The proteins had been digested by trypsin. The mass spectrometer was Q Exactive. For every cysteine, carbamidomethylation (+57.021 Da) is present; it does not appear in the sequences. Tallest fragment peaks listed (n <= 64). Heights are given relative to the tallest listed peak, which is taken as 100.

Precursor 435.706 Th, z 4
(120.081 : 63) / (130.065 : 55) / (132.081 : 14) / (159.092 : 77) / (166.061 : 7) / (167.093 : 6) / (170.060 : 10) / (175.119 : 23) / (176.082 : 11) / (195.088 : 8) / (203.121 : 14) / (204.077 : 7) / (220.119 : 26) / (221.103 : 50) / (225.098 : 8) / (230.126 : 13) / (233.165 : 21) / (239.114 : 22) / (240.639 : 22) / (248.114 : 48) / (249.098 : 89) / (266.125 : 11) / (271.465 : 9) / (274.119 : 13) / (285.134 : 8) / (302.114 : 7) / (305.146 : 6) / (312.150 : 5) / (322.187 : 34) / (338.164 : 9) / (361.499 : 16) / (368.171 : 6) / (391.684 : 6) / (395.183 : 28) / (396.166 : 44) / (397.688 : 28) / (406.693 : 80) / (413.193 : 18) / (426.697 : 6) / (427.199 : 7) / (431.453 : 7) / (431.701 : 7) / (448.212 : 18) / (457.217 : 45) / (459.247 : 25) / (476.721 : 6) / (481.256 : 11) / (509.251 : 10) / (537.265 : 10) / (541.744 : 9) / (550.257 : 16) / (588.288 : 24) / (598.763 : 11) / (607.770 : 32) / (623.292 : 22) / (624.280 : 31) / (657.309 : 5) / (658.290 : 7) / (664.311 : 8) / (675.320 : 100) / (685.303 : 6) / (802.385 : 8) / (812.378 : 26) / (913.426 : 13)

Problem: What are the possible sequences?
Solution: QHFIDWTHSEHFR, near certain, 99%

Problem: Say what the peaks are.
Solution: 175.12 y1, 322.19 y2, 459.25 y3, 230.13 y3++, 588.29 y4, 675.32 y5, 338.16 y5++, 812.38 y6, 406.69 y6++, 271.47 y6+++, 913.43 y7, 457.22 y7++, 305.15 y7+++, 550.26 y8++, 607.77 y9++, 664.31 y10++, 266.13 b2, 413.19 b3, 657.31 y5-H2O, 658.29 y5-NH3, 397.69 y6-H2O++, 448.21 y7-H2O++, 541.74 y8-NH3++, 598.76 y9-H2O++, 248.11 b2-H2O, 249.10 b2-NH3, 395.18 b3-H2O, 396.17 b3-NH3, 509.25 b4-NH3, 623.29 b5-H2O, 624.28 b5-NH3, 312.15 b5-H2O++, 431.45 p-NH3++++, 221.10 int(TH-H2O), 225.10 int(HS), 239.11 int(TH), 274.12 int(DW-CO), 285.13 int(HF), 302.11 int(DW), 120.08 imm F, 159.09 imm W, 431.70 p-NH3++++ isotope

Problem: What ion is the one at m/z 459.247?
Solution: m/z 459.247 is assigned as y3, that is, the last 3 residues (HFR), charge 1+.

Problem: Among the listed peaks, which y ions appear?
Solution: y1, y2, y3, y4, y5, y6, y7, y8, y9 and y10.